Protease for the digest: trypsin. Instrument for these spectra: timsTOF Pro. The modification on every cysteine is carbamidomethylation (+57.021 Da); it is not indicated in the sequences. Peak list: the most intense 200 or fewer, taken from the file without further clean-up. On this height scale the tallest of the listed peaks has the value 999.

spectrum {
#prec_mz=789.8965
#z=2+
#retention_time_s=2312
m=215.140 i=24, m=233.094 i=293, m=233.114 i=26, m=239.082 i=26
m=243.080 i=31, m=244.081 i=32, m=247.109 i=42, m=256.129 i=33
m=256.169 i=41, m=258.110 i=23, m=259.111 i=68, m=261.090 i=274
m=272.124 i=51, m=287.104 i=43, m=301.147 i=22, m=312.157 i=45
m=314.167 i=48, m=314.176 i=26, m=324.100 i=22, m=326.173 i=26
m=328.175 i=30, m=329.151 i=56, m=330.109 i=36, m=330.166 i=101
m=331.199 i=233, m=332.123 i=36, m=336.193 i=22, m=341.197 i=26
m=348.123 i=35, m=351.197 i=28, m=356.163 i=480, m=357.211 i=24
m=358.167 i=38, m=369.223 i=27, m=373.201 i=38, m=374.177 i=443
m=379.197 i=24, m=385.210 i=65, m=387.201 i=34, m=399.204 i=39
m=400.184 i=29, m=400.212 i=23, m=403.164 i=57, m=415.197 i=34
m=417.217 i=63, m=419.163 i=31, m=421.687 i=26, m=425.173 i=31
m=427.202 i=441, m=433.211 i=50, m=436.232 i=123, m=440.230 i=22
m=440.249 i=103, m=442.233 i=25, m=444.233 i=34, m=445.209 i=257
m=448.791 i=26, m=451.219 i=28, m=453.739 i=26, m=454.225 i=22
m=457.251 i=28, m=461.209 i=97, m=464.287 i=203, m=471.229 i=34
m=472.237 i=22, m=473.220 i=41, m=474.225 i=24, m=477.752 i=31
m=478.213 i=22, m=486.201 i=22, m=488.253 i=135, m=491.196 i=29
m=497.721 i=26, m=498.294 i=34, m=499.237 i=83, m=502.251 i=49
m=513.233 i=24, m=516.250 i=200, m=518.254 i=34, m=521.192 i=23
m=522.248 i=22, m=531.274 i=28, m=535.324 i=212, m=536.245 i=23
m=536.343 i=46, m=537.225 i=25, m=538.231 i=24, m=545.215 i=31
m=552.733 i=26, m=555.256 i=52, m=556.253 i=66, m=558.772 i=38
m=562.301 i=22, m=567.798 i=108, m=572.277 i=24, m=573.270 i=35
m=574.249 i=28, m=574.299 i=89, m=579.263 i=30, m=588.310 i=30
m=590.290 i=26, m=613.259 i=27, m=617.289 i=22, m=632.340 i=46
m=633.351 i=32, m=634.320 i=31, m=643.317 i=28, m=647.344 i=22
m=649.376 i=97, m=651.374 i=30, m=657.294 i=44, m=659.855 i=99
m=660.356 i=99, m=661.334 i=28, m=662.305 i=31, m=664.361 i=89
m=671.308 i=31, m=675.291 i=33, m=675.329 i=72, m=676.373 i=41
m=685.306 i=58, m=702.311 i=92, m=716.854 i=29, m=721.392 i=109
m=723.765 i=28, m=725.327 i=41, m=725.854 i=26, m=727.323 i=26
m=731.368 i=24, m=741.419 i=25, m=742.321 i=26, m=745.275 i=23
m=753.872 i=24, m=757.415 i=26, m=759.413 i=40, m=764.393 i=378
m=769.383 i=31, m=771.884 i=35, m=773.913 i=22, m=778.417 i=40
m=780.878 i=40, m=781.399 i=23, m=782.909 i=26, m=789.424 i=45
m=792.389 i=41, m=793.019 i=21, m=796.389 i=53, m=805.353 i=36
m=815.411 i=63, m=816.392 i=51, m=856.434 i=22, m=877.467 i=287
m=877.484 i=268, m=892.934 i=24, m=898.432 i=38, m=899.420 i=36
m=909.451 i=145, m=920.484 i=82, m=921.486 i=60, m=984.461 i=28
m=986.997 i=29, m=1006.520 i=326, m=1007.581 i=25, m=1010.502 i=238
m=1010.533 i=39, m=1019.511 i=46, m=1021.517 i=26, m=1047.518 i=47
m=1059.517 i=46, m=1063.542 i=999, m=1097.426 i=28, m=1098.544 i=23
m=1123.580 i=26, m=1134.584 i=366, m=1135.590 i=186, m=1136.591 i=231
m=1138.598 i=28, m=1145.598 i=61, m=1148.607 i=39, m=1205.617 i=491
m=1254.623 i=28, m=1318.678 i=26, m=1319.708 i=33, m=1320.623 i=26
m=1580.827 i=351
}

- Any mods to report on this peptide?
  None to report.

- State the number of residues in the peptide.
  Number of residues: 15.

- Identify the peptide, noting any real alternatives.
  EMLAAGEIDNAGFIK
Confidence: 0.99

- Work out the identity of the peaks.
  * 233.094 = a(2)
* 243.080 = b(2)-18
* 258.110 = AGE internal
* 261.090 = b(2)
* 356.163 = b(3)-18
* 374.177 = b(3)
* 417.217 = a(4)
* 427.202 = b(4)-18
* 445.209 = b(4)
* 464.287 = y(4)
* 488.253 = a(5)
* 516.250 = b(5)
* 535.324 = y(5)
* 555.256 = b(6)-18
* 567.798 = y(11)^2
* 573.270 = b(6)
* 632.340 = y(6)-17
* 649.376 = y(6)
* 659.855 = y(13)^2
* 660.356 = y(13)^2 13C
* 702.311 = b(7)
* 716.854 = y(14)-17^2
* 764.393 = y(7)
* 877.484 = y(8)
* 1006.520 = y(9)
* 1063.542 = y(10)
* 1134.584 = y(11)
* 1135.590 = y(11) 13C
* 1136.591 = y(11) 13C2
* 1205.617 = y(12)

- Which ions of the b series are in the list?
  b2, b3, b4, b5, b6 and b7.

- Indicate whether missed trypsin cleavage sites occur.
  Missed cleavages: none.

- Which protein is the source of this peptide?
  Dihydroxy-acid dehydratase (CA606_06105, A0A290MWG7), residues 177 to 191.